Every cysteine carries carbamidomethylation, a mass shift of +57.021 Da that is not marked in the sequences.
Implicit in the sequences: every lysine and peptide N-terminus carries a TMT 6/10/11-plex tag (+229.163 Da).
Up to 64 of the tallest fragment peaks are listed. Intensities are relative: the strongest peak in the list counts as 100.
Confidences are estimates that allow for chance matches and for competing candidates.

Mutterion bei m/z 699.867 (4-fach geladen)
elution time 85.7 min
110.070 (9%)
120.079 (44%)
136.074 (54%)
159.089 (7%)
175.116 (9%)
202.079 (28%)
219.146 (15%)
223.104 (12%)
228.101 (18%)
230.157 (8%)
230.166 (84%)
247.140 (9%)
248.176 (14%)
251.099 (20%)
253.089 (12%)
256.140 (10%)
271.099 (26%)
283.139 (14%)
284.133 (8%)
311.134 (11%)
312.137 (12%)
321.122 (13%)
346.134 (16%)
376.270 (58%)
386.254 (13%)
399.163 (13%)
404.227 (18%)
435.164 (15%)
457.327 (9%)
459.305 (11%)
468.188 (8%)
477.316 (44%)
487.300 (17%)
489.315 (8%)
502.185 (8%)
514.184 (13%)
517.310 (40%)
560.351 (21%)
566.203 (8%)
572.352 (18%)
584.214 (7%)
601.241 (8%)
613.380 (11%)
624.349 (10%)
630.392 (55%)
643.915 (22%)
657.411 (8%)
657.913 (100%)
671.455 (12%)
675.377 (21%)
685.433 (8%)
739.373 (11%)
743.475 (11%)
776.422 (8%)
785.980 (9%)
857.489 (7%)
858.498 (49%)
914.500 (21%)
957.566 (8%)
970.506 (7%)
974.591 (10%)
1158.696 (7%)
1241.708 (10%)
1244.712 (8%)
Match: SSILLDVKPWDDETDM(+15.99)TK (prob. 99%)
Modifications: oxidation on M16; Chemical formula: C115[13C]12H205N24[15N]3O40S; Intensity explained: 53%; Bonds covered: 12 of 17; Residues whose order the peaks leave open: S1-S2, P9-D12, E13-T14
Fragment matches: 376.270 y1, 477.316 y2, 624.349 y3, 739.373 y4, 404.227 b2, 517.310 b3, 630.392 b4, 743.475 b5, 858.498 b6, 957.566 b7, 657.913 b8++, 914.500 b12++, 459.305 y2-H2O, 230.157 y2-H2O++, 560.351 y3-CH4SO, 675.377 y4-CH4SO, 776.422 y5-CH4SO, 970.506 b13-NH3++, 489.315 a3, 514.184 internal PWDD, 572.352 internal DVK, 685.433 internal LDVK, 159.089 Imm-W, 230.166 whole tag

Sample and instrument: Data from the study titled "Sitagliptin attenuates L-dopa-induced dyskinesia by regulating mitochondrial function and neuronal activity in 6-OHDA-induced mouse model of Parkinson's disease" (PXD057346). Derived from Mus musculus. Recorded for this sample: run type: fraction series; material: striatum; mixed conditions: vehicle + L-dopa and sitagliptin + L-dopa; fraction: fraction 03. For digestion, trypsin was used. Which instrument and fragmentation? Orbitrap Exploris 240 and HCD.